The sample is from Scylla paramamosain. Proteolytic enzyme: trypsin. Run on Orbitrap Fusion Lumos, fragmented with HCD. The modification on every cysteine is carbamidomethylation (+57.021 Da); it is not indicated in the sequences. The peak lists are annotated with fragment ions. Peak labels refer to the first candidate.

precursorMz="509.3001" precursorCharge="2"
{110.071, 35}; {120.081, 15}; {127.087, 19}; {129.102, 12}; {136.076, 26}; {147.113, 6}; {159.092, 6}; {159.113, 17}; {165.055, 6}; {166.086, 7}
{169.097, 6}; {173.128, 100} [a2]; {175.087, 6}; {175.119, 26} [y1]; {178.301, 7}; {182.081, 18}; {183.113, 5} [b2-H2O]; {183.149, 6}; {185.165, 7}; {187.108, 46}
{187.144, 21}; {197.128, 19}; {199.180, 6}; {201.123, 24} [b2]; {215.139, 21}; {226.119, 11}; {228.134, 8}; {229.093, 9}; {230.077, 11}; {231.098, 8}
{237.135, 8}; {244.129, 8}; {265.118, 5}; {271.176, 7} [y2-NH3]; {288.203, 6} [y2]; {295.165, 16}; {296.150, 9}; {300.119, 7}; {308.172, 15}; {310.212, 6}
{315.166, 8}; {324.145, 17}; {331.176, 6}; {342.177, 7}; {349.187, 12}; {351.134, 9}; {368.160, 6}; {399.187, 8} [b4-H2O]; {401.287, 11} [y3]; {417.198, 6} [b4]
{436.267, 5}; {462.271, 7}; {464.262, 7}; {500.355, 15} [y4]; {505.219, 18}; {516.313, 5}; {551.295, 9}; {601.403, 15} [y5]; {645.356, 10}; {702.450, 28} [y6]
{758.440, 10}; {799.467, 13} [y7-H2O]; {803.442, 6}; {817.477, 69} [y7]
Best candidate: SLDTTVILR
Probability correct: 0.99
Modifications: none; Formula: C44H80N12O15; Theoretical neutral mass: 1016.5866 Da; Precursor error: -0.9 ppm; Backbone bonds with an ion: 7 of 8; Neutral mass: 1016.586 Da; Order not fixed by the main ion series: S1-L2